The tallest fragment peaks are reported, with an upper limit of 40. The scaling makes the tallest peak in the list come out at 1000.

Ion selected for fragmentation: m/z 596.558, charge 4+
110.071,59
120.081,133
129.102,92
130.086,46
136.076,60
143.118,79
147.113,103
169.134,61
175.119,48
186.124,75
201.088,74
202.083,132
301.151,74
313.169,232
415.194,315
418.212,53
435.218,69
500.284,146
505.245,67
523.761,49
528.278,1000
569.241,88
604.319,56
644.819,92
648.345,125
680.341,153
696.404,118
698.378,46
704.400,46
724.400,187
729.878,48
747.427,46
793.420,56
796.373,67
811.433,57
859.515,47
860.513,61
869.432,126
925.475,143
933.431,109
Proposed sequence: REEIPVSNVAELLHQVSM(ox)GMK
Reliability: 0.60
Not ruled out: REEIPVSNVAELLHQVSMGM(ox)K [0.40]
Protein: Tyrosine-protein kinase ZAP-70 (ZAP70, P43403)
Protein's organism: Homo sapiens
Measured neutral mass: 2382.203 Da
Fragment annotation, assuming the first: 110.071: H immonium | 129.102: y1-H2O | 130.086: y1-NH3 | 147.113: y1 | 201.088: internal AE | 202.083: internal SN | 301.151: internal VSN | 313.169: b5 2+ | 415.194: b3 | 418.212: y4-CH4SO | 500.284: a4 | 505.245: y5-CH4SO | 523.761: y9 2+ | 528.278: b4 | 569.241: y5 | 644.819: y11 2+ | 648.345: y12-CH4SO 2+ | 680.341: y12 2+ | 696.404: a6 | 724.400: b6 | 729.878: y13 2+ | 793.420: b7-H2O | 796.373: y7 | 811.433: b7 | 869.432: y8-CH4SO | 925.475: b8 | 933.431: y8

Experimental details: The sample under study is from Homo sapiens. Sample conditions: clinical group: histologically normal; time: adult; material: natural killer cells; extract: SDS-PAGE gel protein fractionation; method: gel fractionation, LTQ Orbitrap Elite; fraction: 11. Proteins were digested with trypsin. Fragmentation type: HCD.